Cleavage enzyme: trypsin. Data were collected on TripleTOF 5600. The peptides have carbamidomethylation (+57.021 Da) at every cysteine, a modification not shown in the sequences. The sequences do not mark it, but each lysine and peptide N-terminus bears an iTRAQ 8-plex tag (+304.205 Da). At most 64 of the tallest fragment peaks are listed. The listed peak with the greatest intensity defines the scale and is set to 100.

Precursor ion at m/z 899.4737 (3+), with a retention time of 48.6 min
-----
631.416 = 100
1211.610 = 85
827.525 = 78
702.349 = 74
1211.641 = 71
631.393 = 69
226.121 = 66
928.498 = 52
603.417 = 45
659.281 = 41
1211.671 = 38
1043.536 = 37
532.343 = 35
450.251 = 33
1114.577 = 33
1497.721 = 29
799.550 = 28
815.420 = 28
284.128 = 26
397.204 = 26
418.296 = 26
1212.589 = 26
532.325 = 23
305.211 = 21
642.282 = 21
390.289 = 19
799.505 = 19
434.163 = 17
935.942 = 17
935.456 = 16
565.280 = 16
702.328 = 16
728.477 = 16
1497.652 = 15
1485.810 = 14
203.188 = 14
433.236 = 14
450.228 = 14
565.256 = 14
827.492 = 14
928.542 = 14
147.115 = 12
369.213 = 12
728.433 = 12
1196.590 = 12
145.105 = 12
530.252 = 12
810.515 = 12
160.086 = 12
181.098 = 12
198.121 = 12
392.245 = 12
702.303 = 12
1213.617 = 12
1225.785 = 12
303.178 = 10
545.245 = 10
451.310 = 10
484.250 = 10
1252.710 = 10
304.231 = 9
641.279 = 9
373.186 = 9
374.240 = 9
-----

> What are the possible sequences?
INVPVPQFGGGDPADIIHDFQR
Estimated probability: 99%

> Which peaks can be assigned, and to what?
631.416 [b3], 1211.610 [y10], 827.525 [b5], 226.121 [internal PQ], 928.498 [y7], 603.417 [a3], 1043.536 [y8], 532.343 [b2], 450.251 [y3], 1114.577 [y9], 1497.721 [y14], 815.420 [y6], 284.128 [internal DPA], 418.296 [b1], 935.456 [y17^2], 565.280 [y4], 702.328 [y5], 728.477 [b4], 1485.810 [b12], 810.515 [b5-17], 303.178 [y2]

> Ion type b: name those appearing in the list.
b1, b2, b3, b4, b5 and b12.

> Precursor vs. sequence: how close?
-1.2 ppm, based on a calculated m/z of 899.4748.